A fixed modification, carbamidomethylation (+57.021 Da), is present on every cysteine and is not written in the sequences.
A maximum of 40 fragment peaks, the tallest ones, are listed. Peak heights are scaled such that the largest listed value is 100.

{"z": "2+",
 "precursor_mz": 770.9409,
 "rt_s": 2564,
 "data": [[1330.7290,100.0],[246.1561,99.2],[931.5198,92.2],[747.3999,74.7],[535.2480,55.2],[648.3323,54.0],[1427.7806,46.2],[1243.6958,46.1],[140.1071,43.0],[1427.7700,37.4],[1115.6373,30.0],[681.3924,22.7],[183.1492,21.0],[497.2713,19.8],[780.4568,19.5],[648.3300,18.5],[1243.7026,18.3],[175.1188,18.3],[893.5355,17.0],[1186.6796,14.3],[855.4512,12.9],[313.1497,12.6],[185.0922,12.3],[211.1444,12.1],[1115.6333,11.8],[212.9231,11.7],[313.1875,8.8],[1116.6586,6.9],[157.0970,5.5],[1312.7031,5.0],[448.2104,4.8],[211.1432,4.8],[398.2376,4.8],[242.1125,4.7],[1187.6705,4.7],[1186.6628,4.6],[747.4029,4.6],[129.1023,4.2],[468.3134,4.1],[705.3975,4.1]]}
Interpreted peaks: 157.10: internal PS-CO, 175.12: y1, 183.15: a2, 185.09: internal PS, 211.14: b2, 242.11: internal PSG, 246.16: y2, 313.15: internal PSGA, 313.19: internal GAK(prop), 448.21: y4, 497.27: internal PSGAK(prop), 535.25: y5, 648.33: y6, 681.39: internal PSGAK(prop)K(prop), 705.40: y13-H2O++, 747.40: y7, 893.54: b8, 931.52: y8, 1115.64: y9, 1186.68: y10, 1243.70: y11, 1330.73: y12, 1427.78: y13
Possible sequences:
1. LPSGAK(prop)K(prop)VISSDAR | probable
Mods: propionylation on K6 and propionylation on K7; Chemical formula: C67H117N19O22; Matched intensity: 75%; Residues the ladder does not order: S11-D12

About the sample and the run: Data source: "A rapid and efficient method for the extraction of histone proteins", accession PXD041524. Biological source: Saccharomyces cerevisiae. Enzyme: trypsin. The instrument was Q Exactive HF.